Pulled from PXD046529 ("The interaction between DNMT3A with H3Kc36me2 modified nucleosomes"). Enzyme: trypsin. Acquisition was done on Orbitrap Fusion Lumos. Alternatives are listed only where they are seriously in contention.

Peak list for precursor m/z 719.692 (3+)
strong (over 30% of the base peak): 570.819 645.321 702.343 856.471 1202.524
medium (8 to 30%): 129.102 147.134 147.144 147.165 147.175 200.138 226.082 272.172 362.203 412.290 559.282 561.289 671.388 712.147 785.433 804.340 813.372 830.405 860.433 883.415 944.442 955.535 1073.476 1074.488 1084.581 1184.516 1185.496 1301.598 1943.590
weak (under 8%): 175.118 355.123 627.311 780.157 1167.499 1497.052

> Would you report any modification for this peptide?
No modification to report.

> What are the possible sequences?
AKVIAGMNAVEENQGPGESQK
Confidence in the match: 99%

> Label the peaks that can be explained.
y3 at 362.203, y6 at 645.321, y7 at 702.343, y8 at 830.405, y9 at 944.442, y10 at 1073.476, y11 at 1202.524, y12 at 1301.598, b2 at 200.138, b4 at 412.290, b7 at 671.388, b8 at 785.433, b9 at 856.471, b10 at 955.535, b11 at 1084.581, y1-H2O at 129.102, y6-H2O at 627.311, y8-NH3 at 813.372, y11-H2O at 1184.516, y11-NH3 at 1185.496, y10 isotope at 1074.488